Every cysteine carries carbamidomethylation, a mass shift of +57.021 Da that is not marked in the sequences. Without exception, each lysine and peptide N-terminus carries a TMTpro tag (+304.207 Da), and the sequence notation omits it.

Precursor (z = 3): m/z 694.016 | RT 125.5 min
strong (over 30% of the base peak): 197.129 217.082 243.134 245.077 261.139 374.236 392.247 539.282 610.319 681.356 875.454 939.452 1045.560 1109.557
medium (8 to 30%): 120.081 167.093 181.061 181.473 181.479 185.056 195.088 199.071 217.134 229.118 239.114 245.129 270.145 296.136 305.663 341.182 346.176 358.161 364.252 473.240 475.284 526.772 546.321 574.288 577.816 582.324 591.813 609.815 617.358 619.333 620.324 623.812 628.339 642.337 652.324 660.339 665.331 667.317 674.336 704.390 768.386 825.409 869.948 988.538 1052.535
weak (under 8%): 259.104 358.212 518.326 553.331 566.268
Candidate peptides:
#1 SM[+15.9949]AASGNLGHTPFLDEL, almost certain, 99%
Molecular formula: C84[13C]7H143N21[15N]2O30S | Monoisotopic mass: 2079.0267 Da | Explained intensity: 71% | Source protein: Cytochrome b-c1 complex subunit 2, mitochondrial (Uqcrc2, Q9DB77)
Matched peaks: 120.081 -> immonium F, 167.093 -> int GH-CO, 195.088 -> int GH, 217.082 -> int DE-CO, 217.134 -> int PF-CO, 229.118 -> int LD, 239.114 -> int HT, 243.134 -> y2-H2O, 245.077 -> int DE, 245.129 -> int PF, 259.104 -> int SGN, 296.136 -> int GHT, 346.176 -> int TPF, 358.161 -> y3-H2O, 358.212 -> int PFL, 364.252 -> a1, 392.247 -> b1, 473.240 -> int PFLD, 475.284 -> b2-CH4SO, 539.282 -> b2, 546.321 -> b3-CH4SO, 582.324 -> a3, 610.319 -> b3, 617.358 -> b4-CH4SO, 623.812 -> b10++, 665.331 -> b11-H2O++, 674.336 -> b11++, 681.356 -> b4, 704.390 -> b5-CH4SO, 768.386 -> b5, 825.409 -> b6, 875.454 -> b7-CH4SO, 939.452 -> b7, 988.538 -> b8-CH4SO, 1045.560 -> b9-CH4SO, 1052.535 -> b8, 1109.557 -> b9

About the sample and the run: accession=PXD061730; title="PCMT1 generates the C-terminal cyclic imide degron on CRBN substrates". Species in the dataset: Homo sapiens and Mus musculus. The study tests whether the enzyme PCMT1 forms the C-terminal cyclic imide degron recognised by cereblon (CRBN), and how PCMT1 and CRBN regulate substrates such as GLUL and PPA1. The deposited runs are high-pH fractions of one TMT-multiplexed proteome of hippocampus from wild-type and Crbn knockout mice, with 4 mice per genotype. The sample: run type: fraction series; material: hippocampus; tmt channels: wild type and Crbn knockout mice (4 each); fraction: 7. Protein digestion was performed with trypsin. Spectra from Orbitrap Eclipse, fragmentation method HCD.